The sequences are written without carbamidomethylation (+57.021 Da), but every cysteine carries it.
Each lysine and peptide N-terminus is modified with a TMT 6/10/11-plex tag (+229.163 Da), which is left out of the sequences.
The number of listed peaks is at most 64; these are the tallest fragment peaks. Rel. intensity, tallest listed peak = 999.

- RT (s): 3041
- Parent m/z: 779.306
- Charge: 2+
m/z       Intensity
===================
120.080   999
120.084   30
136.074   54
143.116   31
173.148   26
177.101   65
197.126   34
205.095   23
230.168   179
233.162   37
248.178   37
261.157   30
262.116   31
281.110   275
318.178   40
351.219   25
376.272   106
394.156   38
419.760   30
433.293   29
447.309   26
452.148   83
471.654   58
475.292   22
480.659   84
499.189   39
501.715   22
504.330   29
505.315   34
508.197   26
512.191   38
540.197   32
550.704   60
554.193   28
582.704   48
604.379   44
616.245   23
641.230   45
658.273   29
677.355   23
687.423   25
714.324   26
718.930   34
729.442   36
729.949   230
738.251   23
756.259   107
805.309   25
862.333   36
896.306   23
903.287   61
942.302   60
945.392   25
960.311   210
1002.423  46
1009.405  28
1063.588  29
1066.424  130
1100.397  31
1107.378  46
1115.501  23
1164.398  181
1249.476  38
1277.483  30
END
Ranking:
#1 S(ph)DEDM(ox)GFGLFD (99%)
PTMs: phosphorylation on S1 and oxidation on M5
Share of listed intensity explained: 62%
Bonds covered: 8 of 10
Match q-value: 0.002
Neutral mass: 1556.597 Da
Peptide ends: one end was not made by the enzyme
Residues whose order the peaks leave open: S1-D2, F10-D11
Peaks accounted for: immonium F (120.080), int GF-CO (177.101), int GF (205.095), tag ion (230.168), int LF-CO (233.162), int LF (261.157), int GFG (262.116), y2+ (281.110), int FGL (318.178), b2+ (512.191), b3+ (641.230), b4-H2O+ (738.251), b4+ (756.259), b5-H3PO4+ (805.309), b6-H3PO4+ (862.333), b5+ (903.287), b6-H2O+ (942.302), b6+ (960.311), b7-H3PO4+ (1009.405), b8-H3PO4+ (1066.424), b8-CH4SO+ (1100.397), b7+ (1107.378), b8+ (1164.398), b9+ (1277.483)

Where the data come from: Sample species: Danio rerio. The digestion used trypsin. The measurements used Q Exactive Plus as the mass spectrometer and HCD for fragmentation.